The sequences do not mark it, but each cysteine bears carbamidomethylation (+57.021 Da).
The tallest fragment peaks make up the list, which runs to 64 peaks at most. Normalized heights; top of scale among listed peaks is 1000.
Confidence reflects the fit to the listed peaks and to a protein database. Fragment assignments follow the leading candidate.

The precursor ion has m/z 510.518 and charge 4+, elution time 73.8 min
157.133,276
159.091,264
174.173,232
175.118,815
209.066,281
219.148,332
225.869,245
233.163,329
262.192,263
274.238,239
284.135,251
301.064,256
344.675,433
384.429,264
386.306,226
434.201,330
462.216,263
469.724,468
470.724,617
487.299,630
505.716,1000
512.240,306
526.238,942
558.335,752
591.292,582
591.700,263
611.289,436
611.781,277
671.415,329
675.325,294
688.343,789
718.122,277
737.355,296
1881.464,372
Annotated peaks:
y1	175.118
y4	487.299
y5	558.335
y6	671.415
b6	737.355
b8++	462.216
b9++	526.238
b11++	611.289
imm(W)	159.091
Ranking:
1. AHRDWAEGQIGFLANVVR - 90%
Molecular formula: C91H139N29O25
Explained intensity: 34%
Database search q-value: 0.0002
From protein: site-specific DNA-methyltransferase (adenine-specific) (NITMOv2_1459, A0A0K2GA90)
Location: 413-430
Neutral mass: 2038.043 Da

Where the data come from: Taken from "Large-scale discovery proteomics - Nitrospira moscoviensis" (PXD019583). The sample was obtained from Nitrospira moscoviensis. Recorded for this sample: run type: fraction series; strain: M-1; genome: NZ_CP011801.1; material: cells; medium: NOB mineral salts medium with nitrite; setting: membrane bioreactor, steady state; extract: soluble protein fraction, high pH reversed-phase fractionated; fraction: high pH fraction 7. Peptides were produced with trypsin as the protease. The instrument was Q Exactive.